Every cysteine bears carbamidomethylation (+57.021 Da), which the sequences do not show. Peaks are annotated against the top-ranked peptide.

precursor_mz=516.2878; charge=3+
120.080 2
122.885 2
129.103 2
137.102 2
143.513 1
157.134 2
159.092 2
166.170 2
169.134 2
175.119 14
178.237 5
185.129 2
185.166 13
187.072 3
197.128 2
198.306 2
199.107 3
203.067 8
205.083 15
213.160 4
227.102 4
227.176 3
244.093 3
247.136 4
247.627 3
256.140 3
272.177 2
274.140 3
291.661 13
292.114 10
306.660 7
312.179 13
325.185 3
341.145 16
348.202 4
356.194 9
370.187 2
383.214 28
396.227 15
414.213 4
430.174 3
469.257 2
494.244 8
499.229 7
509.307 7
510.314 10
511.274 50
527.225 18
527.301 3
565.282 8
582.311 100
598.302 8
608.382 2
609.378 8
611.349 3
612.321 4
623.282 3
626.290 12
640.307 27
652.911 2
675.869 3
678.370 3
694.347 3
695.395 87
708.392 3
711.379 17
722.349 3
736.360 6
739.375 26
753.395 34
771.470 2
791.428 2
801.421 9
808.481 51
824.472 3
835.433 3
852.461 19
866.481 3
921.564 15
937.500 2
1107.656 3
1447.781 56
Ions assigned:
ion	m/z
y5	582.311
y6	695.395
y12	1447.781
y7	808.481
y4	511.274
PENWLL internal	753.395
y3	383.214
PENWL internal	640.307
b6	739.375
b7	852.461
PENW internal	527.225
a6	711.379
PEN internal	341.145
y7-17^2	396.227
y8	921.564
y1	175.119
y5^2	291.661
y2	312.179
b5	626.290
y5-17	565.282
a5	598.302
y4-17	494.244
NWL internal	414.213
y6^2	348.202
PE internal	227.102
y10^2	611.349
NWLL internal	527.301
y6-17	678.370
y11^2	675.869
PE-28 internal	199.107
EN internal	244.093
b6-17	722.349
y4^2	256.140
y4-17^2	247.627
LL internal	227.176
ENW internal	430.174
b7-17	835.433
a7	824.472
b2	197.128
a2	169.134
imm. W	159.092
LA-28 internal	157.134
LA internal	185.129
Rank 1: VPENWLLLAQAHR [high, 99%]
Modified residues: none | Chemical formula: C71H111N21O18 | Calculated monoisotopic mass: 1545.8416 Da | Mass error: -0.0 ppm | Share of listed intensity explained: 80% | Backbone bonds with an ion: 11 of 12 | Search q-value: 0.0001 | Protein: Nuclear pore complex protein Nup98-Nup96 (LOC113508908, A0A7E5X573) | Protein positions: 1662-1674

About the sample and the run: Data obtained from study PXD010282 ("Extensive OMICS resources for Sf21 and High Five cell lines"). The study covers Spodoptera frugiperda and Trichoplusia ni. Enzyme: trypsin. Charge deconvolution was applied to those fragments whose charge was readable.